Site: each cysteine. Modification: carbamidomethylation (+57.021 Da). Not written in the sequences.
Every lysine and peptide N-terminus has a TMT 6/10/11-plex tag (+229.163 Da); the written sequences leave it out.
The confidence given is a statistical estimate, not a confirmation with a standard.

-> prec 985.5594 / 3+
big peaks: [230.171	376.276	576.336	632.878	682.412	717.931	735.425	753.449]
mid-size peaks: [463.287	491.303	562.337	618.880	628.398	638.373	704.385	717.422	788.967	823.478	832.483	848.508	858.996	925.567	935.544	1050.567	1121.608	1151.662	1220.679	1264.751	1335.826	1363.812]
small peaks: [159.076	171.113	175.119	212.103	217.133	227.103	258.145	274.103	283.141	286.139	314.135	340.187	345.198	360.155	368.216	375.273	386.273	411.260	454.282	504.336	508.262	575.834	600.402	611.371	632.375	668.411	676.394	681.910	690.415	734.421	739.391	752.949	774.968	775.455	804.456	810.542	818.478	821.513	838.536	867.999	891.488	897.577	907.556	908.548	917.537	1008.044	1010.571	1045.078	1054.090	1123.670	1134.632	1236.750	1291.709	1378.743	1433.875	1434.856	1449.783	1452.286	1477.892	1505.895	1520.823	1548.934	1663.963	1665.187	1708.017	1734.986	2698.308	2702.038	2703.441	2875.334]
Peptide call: RIEPLSPELVAAASAVADSLPFDK
Assignment confidence: 99%
Close rivals: none in contention
Mods: only the fixed ones | Elemental formula: C128[13C]8H222N30[15N]2O40 | Error: +1.1 ppm | Share of listed intensity explained: 88% | Bonds covered: 20 of 23 | Species: Homo sapiens | Residues whose order the peaks leave open: I2-E3, P4-L5, P7-E8
Assigned peaks:
m/z 159.076: int. AS
m/z 171.113: int. VA
m/z 227.103: int. EP
m/z 230.171: intact tag
m/z 258.145: int. SAV
m/z 274.103: int. ADS
m/z 286.139: int. VAD
m/z 314.135: int. SPE
m/z 340.187: int. IEP
m/z 360.155: int. PFD
m/z 368.216: y4^2
m/z 376.276: y1
m/z 386.273: b1
m/z 411.260: b5-NH3^2
m/z 454.282: b6-H2O^2
m/z 463.287: b6^2
m/z 491.303: y2
m/z 576.336: b8^2
m/z 600.402: a3
m/z 611.371: b3-NH3
m/z 628.398: b3
m/z 632.878: b9^2
m/z 638.373: y3
m/z 682.412: b10^2
m/z 717.931: b11^2
m/z 735.425: y4
m/z 753.449: b12^2
m/z 788.967: b13^2
m/z 810.542: a5
m/z 821.513: b5-NH3
m/z 823.478: b14-H2O^2
m/z 832.483: b14^2
m/z 838.536: b5
m/z 848.508: y5
m/z 858.996: b15-H2O^2
m/z 867.999: b15^2
m/z 897.577: a6
m/z 907.556: b6-H2O
m/z 908.548: b6-NH3
m/z 917.537: b16^2
m/z 925.567: b6
m/z 935.544: y6
m/z 1010.571: b18^2
m/z 1045.078: b19-H2O^2
m/z 1050.567: y7
m/z 1054.090: b19^2
m/z 1121.608: y8
m/z 1123.670: a8
m/z 1134.632: b8-NH3
m/z 1151.662: b8
m/z 1220.679: y9
m/z 1236.750: a9
m/z 1264.751: b9
m/z 1291.709: y10
m/z 1335.826: a10
m/z 1363.812: b10
m/z 1378.743: y11
m/z 1434.856: b11
m/z 1449.783: y12
m/z 1477.892: a12
m/z 1505.895: b12
m/z 1520.823: y13
m/z 1663.963: b14
m/z 1734.986: b15

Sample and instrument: Sample organism: Homo sapiens. Conditions of this sample: material: lung tissue; clinical group: never-smoker lung adenocarcinoma without EGFR or ALK alteration; extract: tryptic peptides, high-pH reversed-phase fraction, global proteome; fraction: 6. Digested with trypsin. The instrument in this experiment was Q Exactive; ions were fragmented by HCD.